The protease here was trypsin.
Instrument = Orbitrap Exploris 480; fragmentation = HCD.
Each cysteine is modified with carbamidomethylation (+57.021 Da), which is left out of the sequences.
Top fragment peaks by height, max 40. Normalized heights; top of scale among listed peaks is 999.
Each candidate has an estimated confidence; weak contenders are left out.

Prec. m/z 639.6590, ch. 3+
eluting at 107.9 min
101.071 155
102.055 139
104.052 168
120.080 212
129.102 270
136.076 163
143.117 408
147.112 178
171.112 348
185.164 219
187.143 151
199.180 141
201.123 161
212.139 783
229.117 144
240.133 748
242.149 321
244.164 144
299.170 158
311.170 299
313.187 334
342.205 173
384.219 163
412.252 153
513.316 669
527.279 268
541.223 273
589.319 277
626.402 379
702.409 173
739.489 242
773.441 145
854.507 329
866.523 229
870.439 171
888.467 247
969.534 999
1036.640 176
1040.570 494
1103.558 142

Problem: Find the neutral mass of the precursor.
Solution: The calculation (m/z − 1.00728) × 3 returns 1915.955 Da.

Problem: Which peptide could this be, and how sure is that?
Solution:
1) AVAAAVAEMSQDAIAELEK: 0.99

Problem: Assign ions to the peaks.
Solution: 147.112 -> y1; 589.319 -> y5; 702.409 -> y6; 773.441 -> y7; 888.467 -> y8; 1103.558 -> y10; 171.112 -> b2; 242.149 -> b3; 313.187 -> b4; 384.219 -> b5; 129.102 -> y1-H2O; 143.117 -> a2; 101.071 -> Imm-Q; 102.055 -> Imm-E; 104.052 -> Imm-M

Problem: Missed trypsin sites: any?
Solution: The peptide contains none.

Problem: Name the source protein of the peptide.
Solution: Isoleucine--tRNA ligase (ileS, A0AAQ0RUA5, Bacteroides intestinalis), residues 989 to 1007.